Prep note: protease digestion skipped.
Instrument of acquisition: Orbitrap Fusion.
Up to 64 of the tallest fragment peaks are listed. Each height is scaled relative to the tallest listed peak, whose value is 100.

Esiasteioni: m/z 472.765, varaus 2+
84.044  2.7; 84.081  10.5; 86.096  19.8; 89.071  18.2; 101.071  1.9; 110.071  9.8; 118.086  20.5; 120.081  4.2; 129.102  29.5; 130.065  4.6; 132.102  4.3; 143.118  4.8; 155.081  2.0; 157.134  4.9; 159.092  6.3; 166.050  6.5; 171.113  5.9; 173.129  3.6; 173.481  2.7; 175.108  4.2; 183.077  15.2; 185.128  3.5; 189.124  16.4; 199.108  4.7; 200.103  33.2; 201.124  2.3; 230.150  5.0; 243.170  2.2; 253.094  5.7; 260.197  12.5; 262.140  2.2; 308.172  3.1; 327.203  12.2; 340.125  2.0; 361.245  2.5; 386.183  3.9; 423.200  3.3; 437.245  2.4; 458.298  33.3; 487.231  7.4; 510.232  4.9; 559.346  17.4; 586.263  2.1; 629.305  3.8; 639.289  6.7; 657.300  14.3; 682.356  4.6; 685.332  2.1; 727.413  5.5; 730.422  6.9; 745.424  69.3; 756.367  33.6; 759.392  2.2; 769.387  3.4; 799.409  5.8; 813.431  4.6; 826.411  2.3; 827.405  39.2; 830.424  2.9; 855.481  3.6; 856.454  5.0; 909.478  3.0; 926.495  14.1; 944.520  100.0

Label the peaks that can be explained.
132.102 y_1 +L, 260.197 y_2 +K, 361.245 y_3 +T, 458.298 y_4 +P, 559.346 y_5 +T, 745.424 y_6 +W, 437.245 y_7^2+ +Q, 200.103 b_2 +AQ, 386.183 b_3 +W, 487.231 b_4 +T, 685.332 b_6 +PT, 813.431 b_7 +K, 243.170 y_2-17, 727.413 y_6-18, 855.481 y_7-18, 856.454 y_7-17, 183.077 b_2-17, 944.520 precursor, 327.203 internal PTK, 84.044 immonium Q-17, 84.081 immonium K-17, 86.096 immonium L/I, 101.071 immonium Q, 159.092 immonium W

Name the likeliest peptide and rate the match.
- AQWTPTKL | 99%